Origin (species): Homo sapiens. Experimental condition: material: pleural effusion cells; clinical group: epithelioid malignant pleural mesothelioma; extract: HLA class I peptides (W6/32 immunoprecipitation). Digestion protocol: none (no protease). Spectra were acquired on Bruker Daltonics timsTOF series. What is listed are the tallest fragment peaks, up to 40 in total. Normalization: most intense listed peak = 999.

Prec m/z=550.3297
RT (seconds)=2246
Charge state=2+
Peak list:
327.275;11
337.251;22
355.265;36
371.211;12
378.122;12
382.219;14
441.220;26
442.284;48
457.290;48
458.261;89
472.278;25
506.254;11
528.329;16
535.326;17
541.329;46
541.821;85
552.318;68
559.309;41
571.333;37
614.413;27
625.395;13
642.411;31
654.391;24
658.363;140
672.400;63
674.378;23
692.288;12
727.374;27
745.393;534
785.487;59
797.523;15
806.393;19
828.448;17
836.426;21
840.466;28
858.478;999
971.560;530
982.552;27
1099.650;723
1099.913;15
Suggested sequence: KLLSSLPRW
Certainty: firm
Mods: none
Formula: C52H86N14O12
Intensity explained: 82%
Cleavages seen: 6 of 8
From protein: E3 ubiquitin-protein ligase HERC2 (HERC2, O95714)
Protein positions: 1535-1543
Organism: Homo sapiens
Measured neutral mass: 1098.645 Da
Order taken from the database: P7-W9
Peaks accounted for:
327.275: a3
355.265: b3
441.220: y3-NH3
541.329: precursor-H2O^2+
541.821: precursor-NH3^2+
571.333: y4
614.413: a6
625.395: b6-NH3
642.411: b6
658.363: y5
727.374: y6-H2O
745.393: y6
840.466: y7-H2O
858.478: y7
971.560: y8
1099.650: precursor